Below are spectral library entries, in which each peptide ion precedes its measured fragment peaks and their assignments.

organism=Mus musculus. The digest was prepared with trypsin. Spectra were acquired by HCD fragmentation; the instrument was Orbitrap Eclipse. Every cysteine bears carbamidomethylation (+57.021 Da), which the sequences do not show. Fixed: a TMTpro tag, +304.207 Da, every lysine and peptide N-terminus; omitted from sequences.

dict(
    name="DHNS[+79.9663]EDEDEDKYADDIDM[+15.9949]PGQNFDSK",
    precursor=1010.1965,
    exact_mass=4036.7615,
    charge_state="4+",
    mz=[120.08, 172.11, 181.57, 181.58, 230.17, 233.18, 283.14, 305.21, 322.24, 336.17, 370.69, 380.16, 388.29, 397.18, 420.24, 435.21, 451.32, 492.72, 529.31, 538.35, 541.71, 544.25, 557.30, 590.30, 598.81, 614.75, 635.37, 635.63, 653.38, 659.28, 663.74, 668.29, 668.62, 671.34, 736.79, 740.36, 790.35, 800.45, 823.01, 869.41, 897.46, 914.49, 952.94, 961.52, 966.51, 984.43, 1002.44, 1025.52, 1034.47, 1069.99, 1099.57, 1125.57, 1127.50, 1176.51, 1179.60, 1185.02, 1196.62, 1228.50, 1290.07, 1299.07, 1299.57, 1348.56, 1372.59, 1472.57],
    y=[8, 12, 11, 14, 23, 10, 31, 30, 7, 11, 10, 10, 24, 19, 45, 8, 50, 12, 8, 100, 12, 7, 24, 15, 35, 13, 7, 11, 92, 9, 7, 8, 12, 15, 8, 10, 7, 54, 9, 7, 17, 54, 10, 18, 16, 11, 9, 9, 9, 8, 11, 9, 10, 9, 11, 19, 26, 10, 8, 16, 27, 8, 8, 9],
    ann=["immonium F", "", "", "", "", "", "internal PGQ", "intact tag", "", "b3++", "b4-H3PO4++", "", "", "internal PGQN", "b1", "b5-H3PO4++", "y1", "b6-H3PO4++", "a2", "y2", "b6++", "internal PGQNF", "b2", "y8-NH3++", "y8++", "b8-H3PO4++", "y3-H2O", "", "y3", "internal PGQNFD", "b8++", "b11+++", "b11+++ isotope", "b3", "b10-H3PO4++", "b4-H3PO4", "", "y4", "b15+++", "b5-H3PO4", "y5-NH3", "y5", "b11-H3PO4++", "", "", "b6-H3PO4", "", "y6-NH3", "b12-H3PO4++", "b13-H3PO4++", "y7", "", "b14-H3PO4++", "", "y8-NH3", "b15-H3PO4++", "y8", "b8-H3PO4", "", "b17-H3PO4++", "b17-H3PO4++ isotope", "", "b18-H3PO4++", "b10-H3PO4"]
)
Estimated confidence: confident

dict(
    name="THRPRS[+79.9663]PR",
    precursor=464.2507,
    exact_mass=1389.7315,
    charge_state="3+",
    mz=[110.07, 112.09, 115.09, 157.11, 175.12, 181.58, 212.14, 230.17, 248.19, 254.16, 255.15, 272.17, 277.14, 305.21, 318.19, 322.24, 323.24, 329.20, 341.19, 341.70, 350.21, 386.97, 405.25, 406.26, 411.58, 411.91, 416.92, 417.58, 420.24, 423.59, 425.89, 425.92, 431.59, 437.60, 455.78, 458.58, 468.28, 497.80, 502.79, 511.30, 511.80, 536.79, 538.30, 538.80, 539.80, 545.31, 545.80, 548.31, 552.32, 557.81, 558.30, 559.81, 560.81, 566.32, 566.82, 567.31, 568.83, 569.32, 577.32, 577.84, 578.33, 594.35, 691.40, 729.36],
    y=[16, 14, 8, 9, 21, 17, 13, 4, 4, 10, 6, 52, 5, 9, 7, 28, 33, 4, 9, 7, 8, 4, 22, 9, 6, 9, 5, 100, 4, 5, 4, 43, 62, 19, 6, 7, 4, 4, 12, 6, 10, 6, 5, 6, 7, 13, 26, 23, 20, 5, 12, 8, 12, 7, 12, 12, 8, 13, 6, 4, 4, 8, 5, 4],
    ann=["immonium H", "immonium R-NH3", "", "y1-H2O", "y1", "", "", "", "", "y2-H2O", "y2-NH3", "y2", "", "intact tag", "", "", "", "", "y3-H3PO4", "b3-NH3++", "b3++", "", "", "b1", "", "", "", "", "", "", "", "", "p-H3PO4+++", "", "", "p-NH3+++", "b5-NH3++", "", "", "b6-H3PO4++", "", "", "", "", "", "", "", "", "", "", "", "", "", "", "", "", "", "", "", "", "", "y5-H3PO4", "", ""]
)
Estimated confidence: confident

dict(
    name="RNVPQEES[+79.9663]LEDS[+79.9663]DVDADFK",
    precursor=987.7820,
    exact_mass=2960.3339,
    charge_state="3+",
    mz=[110.07, 173.15, 175.12, 181.57, 181.58, 199.11, 213.09, 227.10, 230.17, 232.18, 233.18, 241.08, 245.08, 248.19, 251.20, 305.21, 322.24, 323.22, 388.29, 404.28, 450.27, 451.32, 475.30, 506.26, 514.79, 548.37, 555.18, 556.18, 565.32, 575.36, 579.32, 597.21, 598.39, 613.82, 614.38, 633.83, 646.43, 657.40, 663.40, 670.37, 674.43, 713.41, 734.12, 734.89, 778.42, 784.45, 792.40, 884.43, 889.45, 893.43, 899.48, 907.46, 916.46, 922.47, 938.89, 939.00, 991.47, 998.55, 1113.57, 1157.62, 1214.39, 1303.13, 1305.64, 1468.77],
    y=[15, 8, 11, 12, 43, 15, 7, 16, 37, 8, 21, 8, 7, 10, 7, 54, 12, 7, 30, 8, 7, 100, 13, 15, 10, 7, 14, 33, 7, 11, 9, 7, 36, 23, 11, 7, 22, 12, 51, 8, 20, 23, 11, 11, 10, 24, 22, 23, 7, 8, 20, 10, 8, 33, 11, 13, 16, 13, 7, 9, 10, 12, 7, 7],
    ann=["", "", "", "", "", "", "", "", "", "", "", "", "", "", "", "intact tag", "", "", "", "", "b5++", "y1", "", "", "b6++", "", "", "", "", "b2", "b7++", "", "y2", "b8-H3PO4++", "", "", "a3", "b3-NH3", "", "b9-H3PO4++", "b3", "y3", "", "b10-H3PO4++", "", "y4", "b11-H3PO4++", "", "", "", "y5", "", "", "", "", "", "", "y6", "y7", "b7", "", "", "", "b10-H3PO4"]
)
Estimated confidence: confident

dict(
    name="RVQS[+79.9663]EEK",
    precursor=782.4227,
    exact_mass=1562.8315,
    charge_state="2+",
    mz=[181.57, 181.58, 230.17, 232.18, 233.18, 305.21, 322.24, 388.29, 419.29, 444.29, 451.32, 461.32, 532.39, 560.38, 580.36, 660.45, 688.44, 705.47, 709.41, 712.42, 719.44, 724.43, 724.92, 733.43, 742.44, 757.46, 764.41, 778.43, 858.51, 886.51, 904.52, 906.48, 987.55, 1005.56, 1015.55, 1033.56, 1050.59, 1161.65, 1233.69, 1236.70, 1287.70, 1290.71, 1291.71, 1292.72, 1293.72, 1304.73, 1305.72, 1308.74, 1309.74, 1310.74, 1322.73, 1323.73, 1326.75, 1327.75, 1328.75, 1333.72, 1334.72, 1335.73, 1337.73, 1339.74, 1403.70, 1408.71],
    y=[2, 1, 5, 1, 2, 6, 3, 3, 2, 1, 4, 4, 2, 1, 2, 1, 3, 2, 2, 2, 4, 5, 8, 100, 25, 4, 1, 2, 1, 3, 1, 1, 1, 2, 4, 9, 3, 1, 1, 4, 4, 2, 2, 4, 4, 6, 24, 11, 16, 17, 1, 3, 1, 2, 3, 2, 3, 3, 3, 3, 1, 1],
    ann=["", "", "", "", "", "intact tag", "", "", "", "", "y1", "b1", "a2", "b2", "y2", "a3", "b3", "", "y3", "", "", "", "", "p-H3PO4++", "", "b4-H3PO4", "", "y4-H3PO4", "", "b5-H3PO4", "", "y5-H3PO4", "", "y6-H3PO4", "b6-H3PO4", "", "", "", "", "", "", "", "", "", "", "", "", "", "", "", "", "", "", "", "", "", "", "", "", "", "", ""]
)
Estimated confidence: confident